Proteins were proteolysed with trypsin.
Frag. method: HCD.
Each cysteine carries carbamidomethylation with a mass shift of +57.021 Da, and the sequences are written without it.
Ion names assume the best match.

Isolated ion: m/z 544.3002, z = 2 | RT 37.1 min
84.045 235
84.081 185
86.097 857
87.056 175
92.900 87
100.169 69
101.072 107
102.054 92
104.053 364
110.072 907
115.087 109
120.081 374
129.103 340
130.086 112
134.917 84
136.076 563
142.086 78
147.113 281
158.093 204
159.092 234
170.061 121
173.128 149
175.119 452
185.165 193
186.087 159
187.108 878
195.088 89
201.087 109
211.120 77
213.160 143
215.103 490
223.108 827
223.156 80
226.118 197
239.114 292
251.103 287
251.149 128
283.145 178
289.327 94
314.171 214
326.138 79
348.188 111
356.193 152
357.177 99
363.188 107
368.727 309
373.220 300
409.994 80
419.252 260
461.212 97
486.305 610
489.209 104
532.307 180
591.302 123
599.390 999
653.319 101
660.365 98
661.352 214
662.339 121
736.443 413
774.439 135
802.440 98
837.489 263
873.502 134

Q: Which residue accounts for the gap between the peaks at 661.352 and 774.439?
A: Difference 113.087, in line with leucine or isoleucine (L/I) (residue mass 113.084).

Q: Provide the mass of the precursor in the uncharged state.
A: 1086.586 Da. Working: subtract the proton mass 1.00728 from the m/z, then multiply by 2.

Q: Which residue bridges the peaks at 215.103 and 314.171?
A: The peaks are 99.068 apart, matching valine (V) with residue mass 99.068.

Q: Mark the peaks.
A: imm E-H2O at 84.045; imm K-NH3 at 84.081; imm L/I at 86.097; imm N at 87.056; imm E at 102.054; y1-H2O at 129.103; y1-NH3 at 130.086; y1 at 147.113; a2 at 187.108; b2 at 215.103; b3 at 314.171; y3 at 348.188; y5 at 532.307; y6 at 661.352; y7 at 774.439; y8 at 873.502

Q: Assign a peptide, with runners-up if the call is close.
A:
#1 DVVIEAISNK [0.90]